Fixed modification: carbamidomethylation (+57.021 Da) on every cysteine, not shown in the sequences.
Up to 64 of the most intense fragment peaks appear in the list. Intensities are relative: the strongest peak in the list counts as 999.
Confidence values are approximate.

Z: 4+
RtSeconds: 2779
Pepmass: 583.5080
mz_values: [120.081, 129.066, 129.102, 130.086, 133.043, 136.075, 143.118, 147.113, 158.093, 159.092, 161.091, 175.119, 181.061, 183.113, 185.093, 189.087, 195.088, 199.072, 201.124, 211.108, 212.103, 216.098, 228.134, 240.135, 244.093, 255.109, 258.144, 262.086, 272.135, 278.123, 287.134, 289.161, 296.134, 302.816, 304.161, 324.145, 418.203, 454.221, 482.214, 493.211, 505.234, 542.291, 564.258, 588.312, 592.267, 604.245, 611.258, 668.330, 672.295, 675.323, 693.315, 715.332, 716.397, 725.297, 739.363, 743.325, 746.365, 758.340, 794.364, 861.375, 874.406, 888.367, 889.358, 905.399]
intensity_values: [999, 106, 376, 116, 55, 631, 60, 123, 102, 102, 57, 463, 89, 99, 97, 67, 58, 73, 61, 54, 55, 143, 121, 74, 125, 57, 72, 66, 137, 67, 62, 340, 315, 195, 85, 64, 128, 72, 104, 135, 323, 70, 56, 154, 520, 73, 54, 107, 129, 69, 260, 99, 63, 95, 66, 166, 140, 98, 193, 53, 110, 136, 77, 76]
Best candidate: TGHWENYKENMFTTSSENR (0.99)
Modifications: none | Formula: C99H143N29O35S | Calculated mass: 2330.0022 Da | Precursor error: +0.3 ppm | Explained intensity: 61% | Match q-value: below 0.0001 | Protein's organism: Proteus mirabilis | Precursor neutral mass: 2330.003 Da | Order not fixed by the main ion series: T1-H3, K8-F12
Annotation: immonium F = 120.081, immonium Y = 136.075, y1-17 = 158.093, immonium W = 159.092, internal-TS-28 = 161.091, y1 = 175.119, internal-TS = 189.087, internal-GH = 195.088, internal-EN-28 = 216.098, internal-KE-18 = 240.135, internal-EN = 244.093, internal-KE = 258.144, y2-17 = 272.135, b3-18 = 278.123, y2 = 289.161, b3 = 296.134, internal-HW = 324.145, y3 = 418.203, a4 = 454.221, b4 = 482.214, y4 = 505.234, y5 = 592.267, b5 = 611.258, y6 = 693.315, b6 = 725.297, y7 = 794.364, b14-18^2 = 861.375, b7 = 888.367

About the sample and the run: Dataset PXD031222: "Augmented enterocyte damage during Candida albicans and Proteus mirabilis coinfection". Organisms in this study: Candida albicans and Proteus mirabilis HI4320. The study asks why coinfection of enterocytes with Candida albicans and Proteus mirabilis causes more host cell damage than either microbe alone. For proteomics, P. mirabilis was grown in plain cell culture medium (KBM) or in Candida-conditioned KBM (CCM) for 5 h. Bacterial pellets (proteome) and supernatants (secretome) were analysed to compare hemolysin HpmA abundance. Sample conditions: strain: HI4320; medium: KBM cell culture medium; treatment: none (unconditioned medium); time: 5 h. The proteins had been digested by trypsin. These spectra were measured on Q Exactive HF.